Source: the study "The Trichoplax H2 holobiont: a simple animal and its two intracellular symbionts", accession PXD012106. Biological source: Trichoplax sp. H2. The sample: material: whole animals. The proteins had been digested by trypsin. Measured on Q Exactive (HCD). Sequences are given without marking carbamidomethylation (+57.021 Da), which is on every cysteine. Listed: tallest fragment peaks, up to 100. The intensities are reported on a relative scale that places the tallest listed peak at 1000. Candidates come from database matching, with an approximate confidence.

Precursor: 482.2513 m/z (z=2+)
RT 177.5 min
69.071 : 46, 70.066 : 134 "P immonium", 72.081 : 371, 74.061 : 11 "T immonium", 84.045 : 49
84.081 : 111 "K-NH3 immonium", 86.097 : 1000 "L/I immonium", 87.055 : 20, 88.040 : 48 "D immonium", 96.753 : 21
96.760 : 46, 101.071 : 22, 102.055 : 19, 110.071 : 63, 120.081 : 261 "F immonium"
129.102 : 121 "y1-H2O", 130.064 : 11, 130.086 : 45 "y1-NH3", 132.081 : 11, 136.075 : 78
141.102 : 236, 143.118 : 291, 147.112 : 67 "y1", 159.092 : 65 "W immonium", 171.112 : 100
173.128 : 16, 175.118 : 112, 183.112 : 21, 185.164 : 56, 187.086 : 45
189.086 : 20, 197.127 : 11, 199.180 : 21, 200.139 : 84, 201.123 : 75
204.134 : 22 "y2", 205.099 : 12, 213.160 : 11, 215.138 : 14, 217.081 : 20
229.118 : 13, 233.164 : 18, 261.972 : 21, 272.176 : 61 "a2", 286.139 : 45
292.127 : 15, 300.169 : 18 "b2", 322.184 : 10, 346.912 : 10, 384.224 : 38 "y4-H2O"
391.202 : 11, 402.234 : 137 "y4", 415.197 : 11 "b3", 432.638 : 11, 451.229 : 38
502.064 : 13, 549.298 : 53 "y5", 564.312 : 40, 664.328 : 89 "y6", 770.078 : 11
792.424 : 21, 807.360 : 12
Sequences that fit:
1. IWDFPTGK (99%)
Formula: C47H66N10O12 | Calculated monoisotopic mass: 962.4862 Da | Mass error: +1.9 ppm | Explained intensity: 51% | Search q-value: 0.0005